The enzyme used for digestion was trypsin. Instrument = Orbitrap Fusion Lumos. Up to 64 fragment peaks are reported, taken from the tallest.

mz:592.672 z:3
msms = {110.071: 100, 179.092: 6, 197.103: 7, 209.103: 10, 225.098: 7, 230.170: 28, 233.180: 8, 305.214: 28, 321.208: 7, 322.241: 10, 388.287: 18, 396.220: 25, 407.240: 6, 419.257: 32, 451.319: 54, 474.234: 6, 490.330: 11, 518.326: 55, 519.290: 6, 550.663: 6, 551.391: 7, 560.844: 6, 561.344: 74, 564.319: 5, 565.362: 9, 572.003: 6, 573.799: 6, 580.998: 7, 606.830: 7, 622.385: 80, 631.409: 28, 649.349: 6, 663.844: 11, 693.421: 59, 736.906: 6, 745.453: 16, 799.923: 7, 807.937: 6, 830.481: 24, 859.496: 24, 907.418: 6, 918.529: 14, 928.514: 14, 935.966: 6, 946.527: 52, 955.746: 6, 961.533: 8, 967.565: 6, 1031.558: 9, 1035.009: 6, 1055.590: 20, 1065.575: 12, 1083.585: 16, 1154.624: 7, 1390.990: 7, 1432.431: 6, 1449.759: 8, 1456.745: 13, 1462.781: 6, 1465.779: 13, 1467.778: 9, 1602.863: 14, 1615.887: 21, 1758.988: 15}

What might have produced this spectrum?
(+304.21)-NVINGGSHAGNK(+304.21) - very high

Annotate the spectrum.
110.07: Imm-H | 197.10: int. SH-CO | 209.10: int. HA | 225.10: int. SH | 305.21: intact tag | 419.26: b1+ | 451.32: y1+ | 490.33: a2+ | 518.33: b2+ | 565.36: y2+ | 622.39: y3+ | 631.41: b3+ | 693.42: y4+ | 745.45: b4+ | 830.48: y5+ | 859.50: b6+ | 918.53: a7+ | 928.51: b7-H2O+ | 946.53: b7+ | 1031.56: y8+ | 1055.59: a8+ | 1065.58: b8-H2O+ | 1083.59: b8+ | 1154.62: b9+

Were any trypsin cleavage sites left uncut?
Zero.

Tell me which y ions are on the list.
y1, y2, y3, y4, y5 and y8.